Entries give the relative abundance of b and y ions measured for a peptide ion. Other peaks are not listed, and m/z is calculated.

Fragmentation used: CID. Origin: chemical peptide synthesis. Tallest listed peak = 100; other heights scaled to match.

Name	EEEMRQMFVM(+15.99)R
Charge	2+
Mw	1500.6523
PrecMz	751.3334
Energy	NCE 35
peak_mz | rel_int | label
259.092 | 2 | b2
322.154 | 2 | y2
338.142 | 1 | b5^2+
350.169 | 1 | y5^2+
388.135 | 1 | b3
402.171 | 1 | b6^2+
414.199 | 1 | y6^2+
421.223 | 7 | y3
492.249 | 5 | y7^2+
519.176 | 1 | b4
541.226 | 2 | b8^2+
557.770 | 100 | y8^2+
568.291 | 8 | y4
590.760 | 52 | b9^2+
622.291 | 77 | y9^2+
675.277 | 19 | b5
686.812 | 51 | y10^2+
699.332 | 13 | y5
803.335 | 3 | b6
827.390 | 15 | y6
934.376 | 9 | b7
983.491 | 1 | y7
1081.444 | 8 | b8
1114.532 | 1 | y8
1180.513 | 17 | b9
1327.548 | 11 | b10

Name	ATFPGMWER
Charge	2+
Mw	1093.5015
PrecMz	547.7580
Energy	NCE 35
peak_mz | rel_int | label
173.092 | 1 | b2
175.119 | 6 | y1
304.162 | 2 | y2
311.144 | 1 | y4^2+
320.160 | 3 | b3
388.181 | 29 | y6^2+
417.213 | 3 | b4
461.716 | 100 | y7^2+
490.241 | 6 | y3
512.239 | 3 | y8^2+
605.275 | 3 | b6
621.281 | 1 | y4
678.303 | 6 | y5
775.356 | 81 | y6
791.354 | 1 | b7
920.397 | 2 | b8
922.424 | 10 | y7
1023.472 | 1 | y8

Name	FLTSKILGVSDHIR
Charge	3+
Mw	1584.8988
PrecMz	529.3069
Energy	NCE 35
peak_mz | rel_int | label
175.119 | 1 | y1
213.135 | 2 | y3^2+
261.160 | 8 | b2
270.648 | 1 | y4^2+
288.203 | 3 | y2
289.171 | 1 | b5^2+
314.164 | 6 | y5^2+
362.207 | 1 | b3
363.698 | 2 | y6^2+
392.209 | 4 | y7^2+
402.255 | 1 | b7^2+
425.262 | 5 | y3
448.751 | 2 | y8^2+
449.239 | 2 | b4
480.300 | 5 | b9^2+
505.293 | 3 | y9^2+
540.289 | 3 | y4
569.341 | 4 | y10^2+
577.334 | 1 | b5
581.329 | 1 | b11^2+
612.857 | 5 | y11^2+
627.321 | 13 | y5
649.859 | 1 | b12^2+
663.380 | 100 | y12^2+
690.419 | 2 | b6
706.401 | 1 | b13^2+
719.922 | 9 | y13^2+
726.389 | 2 | y6
783.411 | 7 | y7
803.503 | 1 | b7
860.524 | 3 | b8
896.495 | 2 | y8
959.592 | 2 | b9
1009.579 | 1 | y9
1046.625 | 1 | b10
1137.674 | 1 | y10
1161.651 | 1 | b11
1224.706 | 1 | y11

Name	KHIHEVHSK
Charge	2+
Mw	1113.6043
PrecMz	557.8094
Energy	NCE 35
peak_mz | rel_int | label
234.145 | 3 | y2
266.161 | 2 | b2
323.177 | 1 | b5^2+
368.690 | 1 | y6^2+
371.204 | 3 | y3
372.711 | 1 | b6^2+
379.245 | 5 | b3
425.233 | 2 | y7^2+
441.241 | 4 | b7^2+
470.272 | 7 | y4
484.757 | 26 | b8^2+
493.762 | 100 | y8^2+
516.304 | 7 | b4
599.315 | 7 | y5
645.347 | 6 | b5
736.374 | 16 | y6
744.415 | 6 | b6
849.458 | 12 | y7
881.474 | 10 | b7
968.506 | 2 | b8
986.517 | 9 | y8

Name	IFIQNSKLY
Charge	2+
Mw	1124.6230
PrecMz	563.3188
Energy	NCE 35
peak_mz | rel_int | label
182.081 | 32 | y1
255.650 | 1 | y4^2+
261.160 | 54 | b2
295.165 | 24 | y2
374.244 | 14 | b3
376.701 | 1 | y6^2+
416.240 | 10 | b7^2+
423.260 | 9 | y3
433.243 | 32 | y7^2+
472.782 | 44 | b8^2+
502.302 | 10 | b4
506.777 | 8 | y8^2+
510.292 | 11 | y4
616.345 | 8 | b5
624.335 | 37 | y5
703.377 | 8 | b6
752.394 | 43 | y6
831.472 | 60 | b7
865.478 | 93 | y7
944.556 | 100 | b8
1012.546 | 7 | y8

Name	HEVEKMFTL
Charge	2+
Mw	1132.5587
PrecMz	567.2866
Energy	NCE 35
peak_mz | rel_int | label
233.150 | 22 | y2
248.114 | 1 | b4^2+
267.109 | 70 | b2
312.161 | 1 | b5^2+
320.180 | 2 | y5^2+
366.177 | 15 | b3
377.681 | 2 | b6^2+
380.218 | 14 | y3
434.236 | 1 | y7^2+
451.215 | 30 | b7^2+
495.220 | 25 | b4
498.757 | 2 | y8^2+
501.739 | 83 | b8^2+
511.258 | 75 | y4
623.315 | 13 | b5
639.353 | 13 | y5
754.355 | 14 | b6
768.396 | 26 | y6
867.464 | 100 | y7
901.424 | 38 | b7
996.507 | 39 | y8
1002.471 | 11 | b8